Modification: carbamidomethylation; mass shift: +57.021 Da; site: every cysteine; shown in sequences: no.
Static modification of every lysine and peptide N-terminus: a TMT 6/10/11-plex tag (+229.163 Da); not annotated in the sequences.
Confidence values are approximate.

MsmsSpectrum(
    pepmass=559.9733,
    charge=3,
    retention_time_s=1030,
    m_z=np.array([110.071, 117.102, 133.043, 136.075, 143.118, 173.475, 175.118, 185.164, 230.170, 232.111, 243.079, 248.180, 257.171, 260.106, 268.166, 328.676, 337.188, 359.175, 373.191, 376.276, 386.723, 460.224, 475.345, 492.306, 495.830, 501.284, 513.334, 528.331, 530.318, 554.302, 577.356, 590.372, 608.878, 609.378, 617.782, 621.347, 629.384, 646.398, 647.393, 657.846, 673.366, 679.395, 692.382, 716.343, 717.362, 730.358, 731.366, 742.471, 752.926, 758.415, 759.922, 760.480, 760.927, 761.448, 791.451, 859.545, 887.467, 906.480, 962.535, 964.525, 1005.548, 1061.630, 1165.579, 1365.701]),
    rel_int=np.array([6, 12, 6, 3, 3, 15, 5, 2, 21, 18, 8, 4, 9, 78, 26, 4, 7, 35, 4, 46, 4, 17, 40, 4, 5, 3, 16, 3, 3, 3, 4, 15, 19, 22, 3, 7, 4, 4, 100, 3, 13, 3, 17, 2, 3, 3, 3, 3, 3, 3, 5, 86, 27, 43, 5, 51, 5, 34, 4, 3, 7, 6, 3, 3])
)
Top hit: YVEAVDVCHK 99%
Elemental formula: C69[13C]8H122N16[15N]2O21S
Theoretical neutral mass: 1676.8962 Da
Error: +1.1 ppm
Bond coverage: 8 of 9
Observed mass: 1676.898 Da
Fragment ions: 376.276 is y1, 513.334 is y2, 257.171 is y2^2, 673.366 is y3, 337.188 is y3^2, 386.723 is y4^2, 887.467 is y5, 492.306 is b2, 621.347 is b3, 692.382 is b4, 791.451 is b5, 906.480 is b6, 1005.548 is b7, 1165.579 is b8, 328.676 is y3-NH3^2, 554.302 is p-NH3^3, 110.071 is Imm-H, 133.043 is Imm-C(cam), 136.075 is Imm-Y, 230.170 is tag ion

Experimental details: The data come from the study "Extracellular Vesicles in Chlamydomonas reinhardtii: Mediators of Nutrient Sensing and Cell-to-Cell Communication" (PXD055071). The sample was sourced from Chlamydomonas reinhardtii. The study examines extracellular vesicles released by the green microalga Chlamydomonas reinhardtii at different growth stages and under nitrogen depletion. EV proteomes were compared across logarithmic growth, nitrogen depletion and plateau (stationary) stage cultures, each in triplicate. Conditions of this sample: material: extracellular vesicles from culture medium. Enzyme: trypsin. For these measurements the instrument was Orbitrap Fusion and fragmentation was done by HCD.